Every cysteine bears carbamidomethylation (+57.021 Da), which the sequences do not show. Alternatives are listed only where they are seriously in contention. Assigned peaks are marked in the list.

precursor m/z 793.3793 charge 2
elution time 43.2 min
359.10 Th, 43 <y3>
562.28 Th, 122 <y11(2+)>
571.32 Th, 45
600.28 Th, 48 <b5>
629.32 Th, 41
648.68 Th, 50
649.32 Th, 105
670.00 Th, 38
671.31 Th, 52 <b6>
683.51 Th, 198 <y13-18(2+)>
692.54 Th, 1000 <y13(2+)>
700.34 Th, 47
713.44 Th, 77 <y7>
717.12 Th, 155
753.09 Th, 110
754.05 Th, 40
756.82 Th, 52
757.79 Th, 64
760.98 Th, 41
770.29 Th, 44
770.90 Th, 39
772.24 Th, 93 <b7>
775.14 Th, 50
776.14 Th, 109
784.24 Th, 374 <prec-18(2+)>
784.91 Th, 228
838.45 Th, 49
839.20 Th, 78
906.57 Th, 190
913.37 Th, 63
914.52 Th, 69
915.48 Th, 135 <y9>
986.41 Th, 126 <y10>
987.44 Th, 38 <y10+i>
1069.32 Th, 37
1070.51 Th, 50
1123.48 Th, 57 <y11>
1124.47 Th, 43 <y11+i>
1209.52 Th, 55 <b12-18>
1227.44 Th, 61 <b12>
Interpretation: SDPYHATTGPLSPS[+27.9949]K
Match confidence: probable, 85%
Could also be: anything else (unlikely, 15%)
PTMs: formylation on S14
Residues whose order the peaks leave open: S1-D2, P3-Y4, G9-S12, P13-K15

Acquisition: The study's record names Mus musculus and Rattus norvegicus. Experimental condition: material: brain plasma membrane-enriched fraction; extract: solubilised in ComplexioLyte CL-91. enzyme=trypsin. Fragment tolerance: 0.5 m/z.